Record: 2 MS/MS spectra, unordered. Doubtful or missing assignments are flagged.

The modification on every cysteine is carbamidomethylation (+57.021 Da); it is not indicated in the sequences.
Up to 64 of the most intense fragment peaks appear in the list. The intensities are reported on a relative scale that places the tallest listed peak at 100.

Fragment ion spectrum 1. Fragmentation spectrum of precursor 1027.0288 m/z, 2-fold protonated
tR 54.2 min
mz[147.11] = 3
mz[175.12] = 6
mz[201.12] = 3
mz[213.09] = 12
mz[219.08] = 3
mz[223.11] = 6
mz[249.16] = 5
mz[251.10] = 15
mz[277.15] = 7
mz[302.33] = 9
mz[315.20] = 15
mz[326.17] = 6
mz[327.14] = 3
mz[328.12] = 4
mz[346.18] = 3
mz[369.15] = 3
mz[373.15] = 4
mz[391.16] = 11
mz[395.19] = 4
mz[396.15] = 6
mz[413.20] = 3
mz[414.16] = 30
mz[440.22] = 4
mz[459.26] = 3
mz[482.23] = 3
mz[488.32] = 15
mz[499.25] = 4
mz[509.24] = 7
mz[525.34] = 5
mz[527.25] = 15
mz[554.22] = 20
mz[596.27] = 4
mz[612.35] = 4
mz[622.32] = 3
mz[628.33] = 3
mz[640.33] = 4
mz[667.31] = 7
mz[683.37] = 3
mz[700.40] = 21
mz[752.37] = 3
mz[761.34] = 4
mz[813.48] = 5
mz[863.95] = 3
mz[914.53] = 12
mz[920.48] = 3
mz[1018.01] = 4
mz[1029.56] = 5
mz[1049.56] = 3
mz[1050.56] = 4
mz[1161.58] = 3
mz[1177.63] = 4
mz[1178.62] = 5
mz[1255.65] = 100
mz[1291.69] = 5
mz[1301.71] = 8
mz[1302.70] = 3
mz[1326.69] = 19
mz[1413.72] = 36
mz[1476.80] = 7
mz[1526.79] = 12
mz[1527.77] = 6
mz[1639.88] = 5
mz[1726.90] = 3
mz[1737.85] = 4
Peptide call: SYYLLSAPEDTIPDSLIR (50%) / SYYLLSAPEDTIPDSLLR (50%)
I/L variants: identical fragment masses.
Observed mass: 2052.043 Da
Fragment annotation for the first candidate:
175.12  y1
488.32  y4
700.40  y6
813.48  y7
914.53  y8
1029.56  y9
1255.65  y11
628.33  y11 2+
1326.69  y12
1413.72  y13
1526.79  y14
1639.88  y15
251.10  b2
414.16  b3
527.25  b4
640.33  b5
683.37  y6-NH3
396.15  b3-H2O
509.24  b4-H2O
622.32  b5-H2O
223.11  a2
499.25  a4
1018.01  precursor-H2O 2+
201.12  int. LS
213.09  int. PD
249.16  int. YL-CO
277.15  int. YL
326.17  int. IPD
327.14  int. YY
413.20  int. IPDS
440.22  int. YYL

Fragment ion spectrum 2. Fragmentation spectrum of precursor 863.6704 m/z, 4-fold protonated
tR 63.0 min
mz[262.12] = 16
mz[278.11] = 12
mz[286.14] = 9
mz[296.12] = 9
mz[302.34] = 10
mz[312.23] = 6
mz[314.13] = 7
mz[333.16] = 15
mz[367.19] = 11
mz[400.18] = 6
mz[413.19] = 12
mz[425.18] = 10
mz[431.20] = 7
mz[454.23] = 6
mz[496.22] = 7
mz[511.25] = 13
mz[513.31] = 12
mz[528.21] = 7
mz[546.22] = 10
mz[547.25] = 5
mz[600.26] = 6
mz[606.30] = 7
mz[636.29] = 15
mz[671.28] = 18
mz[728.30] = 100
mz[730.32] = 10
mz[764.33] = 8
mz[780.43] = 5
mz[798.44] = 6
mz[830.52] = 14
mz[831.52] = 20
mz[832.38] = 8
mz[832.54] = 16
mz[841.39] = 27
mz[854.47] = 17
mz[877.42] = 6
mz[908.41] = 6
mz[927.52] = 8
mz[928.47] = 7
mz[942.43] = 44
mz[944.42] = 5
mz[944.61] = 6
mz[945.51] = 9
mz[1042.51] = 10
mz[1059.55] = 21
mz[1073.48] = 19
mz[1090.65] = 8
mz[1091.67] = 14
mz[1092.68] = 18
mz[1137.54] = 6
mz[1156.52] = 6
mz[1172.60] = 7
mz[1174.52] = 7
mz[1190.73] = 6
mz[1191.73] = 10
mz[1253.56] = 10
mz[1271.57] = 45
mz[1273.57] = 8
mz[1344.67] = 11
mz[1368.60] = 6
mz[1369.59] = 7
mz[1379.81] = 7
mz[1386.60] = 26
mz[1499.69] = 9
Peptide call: IVVNSPSTFGGIGDLYNFALDPTMTIGCGSYGK (50%) / IVVNSPSTFGGIGDLYNFAIDPTMTIGCGSYGK (50%)
I/L variants: identical fragment masses.
Observed mass: 3450.652 Da
Fragment annotation for the first candidate:
367.19  y3
454.23  y4
511.25  y5
671.28  y6
728.30  y7
841.39  y8
942.43  y9
1073.48  y10
1174.52  y11
1271.57  y12
636.29  y12 2+
1386.60  y13
1499.69  y14
312.23  b3
513.31  b5
798.44  b8
945.51  b9
1059.55  b11
1344.67  b14
1156.52  y11-H2O
1253.56  y12-H2O
1368.60  y13-H2O
1369.59  y13-NH3
780.43  b8-H2O
928.47  b9-NH3
1042.51  b11-NH3
262.12  int. NF
278.11  int. YN
286.14  int. PST
296.12  int. DPT-H2O
314.13  int. DPT
333.16  int. NFA
425.18  int. YNF
431.20  int. PTMT
496.22  int. YNFA
547.25  int. PSTFGG

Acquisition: The biological material was derived from Giardia duodenalis assemblage B. The study tests how stable transfection with a plasmid expressing a foreign gene (E. coli glucuronidase A, GusA, with a puromycin resistance marker) changes the whole proteome of Giardia lamblia WBC6 trophozoites. Untransfected and GusA-transfected trophozoites were compared by label-free shotgun proteomics with three biological replicates each and three repeat injections. Digestion enzyme: trypsin. Spectra were recorded on Q Exactive HF using HCD fragmentation.